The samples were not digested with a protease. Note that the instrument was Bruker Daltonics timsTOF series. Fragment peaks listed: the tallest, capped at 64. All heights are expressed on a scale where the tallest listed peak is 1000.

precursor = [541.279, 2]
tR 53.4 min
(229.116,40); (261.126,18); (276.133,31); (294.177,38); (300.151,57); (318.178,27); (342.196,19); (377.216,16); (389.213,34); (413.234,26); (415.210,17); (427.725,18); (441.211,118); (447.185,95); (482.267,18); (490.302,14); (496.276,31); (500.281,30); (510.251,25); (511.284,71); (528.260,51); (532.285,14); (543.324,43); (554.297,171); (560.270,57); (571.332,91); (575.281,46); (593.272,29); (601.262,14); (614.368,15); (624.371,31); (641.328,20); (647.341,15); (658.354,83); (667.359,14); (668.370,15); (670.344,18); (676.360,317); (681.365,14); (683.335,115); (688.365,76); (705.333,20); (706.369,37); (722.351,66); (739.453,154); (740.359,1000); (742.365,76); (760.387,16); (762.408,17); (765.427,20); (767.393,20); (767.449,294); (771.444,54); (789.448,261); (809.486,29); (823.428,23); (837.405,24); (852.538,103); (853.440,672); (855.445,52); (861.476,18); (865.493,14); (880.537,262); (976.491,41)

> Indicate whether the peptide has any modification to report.
Yep: oxidation on M7.

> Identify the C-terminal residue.
Phenylalanine, written F.

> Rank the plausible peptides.
DLLGELM[Oxidation]KF [99%]

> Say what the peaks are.
m/z 294.177: y2
m/z 441.211: y3
m/z 554.297: y4
m/z 683.335: y5
m/z 740.359: y6
m/z 853.440: y7
m/z 229.116: b2
m/z 342.196: b3
m/z 528.260: b5
m/z 377.216: y3-64
m/z 490.302: y4-64
m/z 676.360: y6-64
m/z 722.351: y6-18
m/z 789.448: y7-64
m/z 510.251: b5-18
m/z 261.126: internal-LM[Oxidation]
m/z 276.133: internal-M[Oxidation]K
m/z 300.151: internal-LGE
m/z 389.213: internal-LM[Oxidation]K
m/z 413.234: internal-LLGE
m/z 447.185: internal-GELM[Oxidation]

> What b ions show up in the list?
b2, b3 and b5.

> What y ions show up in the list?
y2, y3, y4, y5, y6 and y7.

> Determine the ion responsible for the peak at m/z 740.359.
The ion y6 accounts for m/z 740.359: the last 6 residues (GELMKF), charge 1+.